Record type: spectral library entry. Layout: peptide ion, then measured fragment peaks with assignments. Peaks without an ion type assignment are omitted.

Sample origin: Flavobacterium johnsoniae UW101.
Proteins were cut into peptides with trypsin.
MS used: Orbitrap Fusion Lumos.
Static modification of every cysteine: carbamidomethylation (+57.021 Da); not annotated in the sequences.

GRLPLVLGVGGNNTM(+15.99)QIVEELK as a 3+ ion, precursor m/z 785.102
171.113 199 internal-LG
216.098 635 internal-NT
259.091 243 internal-EE
260.197 725 y2+
310.211 243 internal-PLV
389.238 253 y3+
518.283 681 y4+
537.351 256 b5+
617.350 574 y5+
636.421 669 b6+
749.504 746 b7+
806.524 999 b8+
858.491 366 y7+
877.598 414 a9+
905.596 627 b9+
962.622 287 b10+
Match probability: 0.99

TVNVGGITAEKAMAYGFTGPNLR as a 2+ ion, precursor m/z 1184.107
173.128 266 a2+
201.123 556 b2+
315.166 936 b3+
556.319 398 y5+
861.456 619 y8+
1024.523 514 y9+
1095.547 470 y10+
1226.595 799 y11+
1297.635 953 y12+
1298.636 999 y12+ iso1
1425.729 699 y13+
1625.805 299 y15+
1626.799 400 y15+ iso1
1726.854 688 y16+
1896.968 393 y18+
1953.985 555 y19+
Match probability: 0.99

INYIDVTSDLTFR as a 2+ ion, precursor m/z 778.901
136.075 251 immonium Y
175.119 113 y1+
228.134 624 b2+
391.197 236 b3+
536.318 244 y4+
738.380 202 y6+
839.427 580 y7+
938.494 391 y8+
1053.523 999 y9+
1166.599 394 y10+
1329.676 320 y11+
Match probability: 0.99

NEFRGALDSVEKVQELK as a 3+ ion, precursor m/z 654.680
216.099 263 a2+
240.133 237 internal-EK-H2O
244.091 122 b2+
258.145 135 internal-EK
260.196 828 y2+
357.178 163 internal-VQE
371.228 159 y3-H2O+
428.250 277 y7-H2O++
437.256 154 y7++
452.222 175 b8++
495.734 215 b9++
499.285 139 y4-H2O+
517.295 198 y4+
530.304 292 y9++
616.366 624 y5+
648.678 195 precursor-H2O+++
649.006 352 precursor-NH3+++
675.319 349 b6+
714.367 196 b13-H2O++
744.461 506 y6+
788.406 272 b7+
873.501 939 y7+
903.429 999 b8+
972.452 321 b9-H2O+
990.463 870 b9+
1089.529 621 b10+
1218.575 817 b11+
Match probability: 0.99

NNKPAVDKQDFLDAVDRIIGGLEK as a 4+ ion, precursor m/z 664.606
169.096 279 internal-PA
212.066 202 b2-NH3+
229.092 298 b2+
244.128 110 internal-DK
258.144 169 y2-H2O+
268.165 98 internal-PAV
276.155 117 y2+
340.161 179 b3-NH3+
383.192 242 internal-PAVD
503.282 144 y5+
511.288 155 internal-PAVDK
555.777 71 b10++
585.846 280 y11++
616.369 88 y6+
624.348 70 b6+
634.842 71 y12-NH3++
639.684 92 y17+++
643.356 224 y12++
660.353 77 precursor-NH3++++
660.598 95 precursor-NH3++++ iso1
699.901 196 y13++
711.050 90 y19+++
734.729 112 y20+++
739.375 114 b7+
767.080 606 y21+++
767.414 999 y21+++ iso1
773.435 325 y14++
809.780 120 y22+++
830.948 417 y15++
867.470 101 b8+
885.970 95 y16-H2O++
886.464 203 y16-NH3++
894.976 248 y16++
959.031 77 y17++
959.524 153 y17++ iso1
1000.581 78 y9+
1016.533 186 y18++
1017.039 312 y18++ iso1
1170.686 111 y11+
1285.705 157 y12+
Match probability: 0.99

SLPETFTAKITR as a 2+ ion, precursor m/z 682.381
120.080 14 immonium F
173.128 442 a2+
175.118 69 y1+
199.107 169 internal-PE-CO
201.123 78 b2+
227.102 346 internal-PE
276.167 45 y2+
310.139 87 internal-PET-H2O
328.149 154 internal-PET
389.250 35 y3+
460.271 41 y8-H2O++
469.276 97 y8++
517.344 98 y4+
524.792 26 y9-H2O++
533.797 84 y9++
573.318 155 y10-H2O++
582.323 999 y10++
588.380 118 y5+
638.867 30 y11++
689.428 317 y6+
836.495 263 y7+
937.543 537 y8+
1048.571 43 y9-H2O+
1066.584 256 y9+
1146.615 49 y10-NH3+
1163.636 480 y10+
Match probability: 0.99